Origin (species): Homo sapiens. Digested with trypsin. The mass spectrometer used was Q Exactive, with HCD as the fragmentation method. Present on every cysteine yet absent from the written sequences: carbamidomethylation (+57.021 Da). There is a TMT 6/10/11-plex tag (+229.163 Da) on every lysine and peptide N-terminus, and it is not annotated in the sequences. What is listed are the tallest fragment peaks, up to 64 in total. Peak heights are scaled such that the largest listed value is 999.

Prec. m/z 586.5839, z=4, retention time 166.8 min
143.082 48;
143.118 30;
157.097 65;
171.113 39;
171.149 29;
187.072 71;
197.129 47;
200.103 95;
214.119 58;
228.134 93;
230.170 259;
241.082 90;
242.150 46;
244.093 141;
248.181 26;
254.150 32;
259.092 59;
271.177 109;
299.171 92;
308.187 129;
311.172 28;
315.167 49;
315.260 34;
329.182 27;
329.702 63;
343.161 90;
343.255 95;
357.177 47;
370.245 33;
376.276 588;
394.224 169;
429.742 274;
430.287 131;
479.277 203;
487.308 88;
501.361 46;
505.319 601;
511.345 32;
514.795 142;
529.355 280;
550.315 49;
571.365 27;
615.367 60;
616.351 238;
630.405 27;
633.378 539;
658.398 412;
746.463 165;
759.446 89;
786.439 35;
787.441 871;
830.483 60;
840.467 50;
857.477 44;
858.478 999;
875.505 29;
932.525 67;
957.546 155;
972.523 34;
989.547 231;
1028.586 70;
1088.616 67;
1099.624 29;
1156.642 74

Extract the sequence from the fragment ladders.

Charge 4+ and m/z 586.5839 put the neutral mass of the precursor at 2342.306 Da.

y series (read from the C-terminus; start 19.018, water plus a proton):
y1 376.276: +357.258 = K(+229.16)
y2 505.319: +129.043 = E
y3 633.378: +128.059 = Q
y4 746.463: +113.085 = L/I
y5 875.505: +129.042 = E
y6 932.525: +57.020 = G
y7 989.547: +57.022 = G
y8 1088.616: +99.069 = V
Subtract the last y ion from the whole peptide (MH+): 1254.70 = residues left unassigned

b series, read from the N-terminus, starting from a proton (1.007):
b1 343.255: +342.248 = L/I with the terminal +229.16
b2 430.287: +87.032 = S
b3 529.355: +99.068 = V
b4 658.398: +129.043 = E
b5 787.441: +129.043 = E
b6 858.478: +71.037 = A
b7 957.546: +99.068 = V
b8 1028.586: +71.040 = A
b9 1099.624: +71.038 = A
b10 1156.642: +57.018 = G

b 1156.642 plus y 1088.616 differs from the neutral mass plus two protons by 99.06 = V

It matches LSVEEAVAAGVVGGEIQEK, which is 2342.310 Da by calculation. The mass differences alone cannot distinguish L from I.

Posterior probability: 0.99
Assignments:
* 376.276 = y_1
* 505.319 = y_2
* 633.378 = y_3
* 746.463 = y_4
* 875.505 = y_5
* 932.525 = y_6
* 989.547 = y_7
* 1088.616 = y_8
* 343.255 = b_1
* 430.287 = b_2
* 529.355 = b_3
* 658.398 = b_4
* 787.441 = b_5
* 858.478 = b_6
* 957.546 = b_7
* 1028.586 = b_8
* 1099.624 = b_9
* 1156.642 = b_10
* 487.308 = y_2-18
* 615.367 = y_3-18
* 616.351 = y_3-17
* 308.187 = y_3-18^2
* 429.742 = y_5-17^2
* 972.523 = y_7-17
* 511.345 = b_3-18
* 840.467 = b_6-18
* 315.260 = a_1
* 501.361 = a_3
* 630.405 = a_4
* 759.446 = a_5
* 830.483 = a_6
* 143.082 = internal AA
* 143.118 = internal AV-28
* 157.097 = internal GV
* 171.113 = internal AV
* 187.072 = internal GE
* 200.103 = internal AAG
* 214.119 = internal VGG
* 228.134 = internal AGV
* 241.082 = internal EE-18
* 242.150 = internal IQ
* 244.093 = internal GGE
* 259.092 = internal EE
* 299.171 = internal VAAG
* 343.161 = internal VGGE
* 357.177 = internal GGEI
* 230.170 = cleaved tag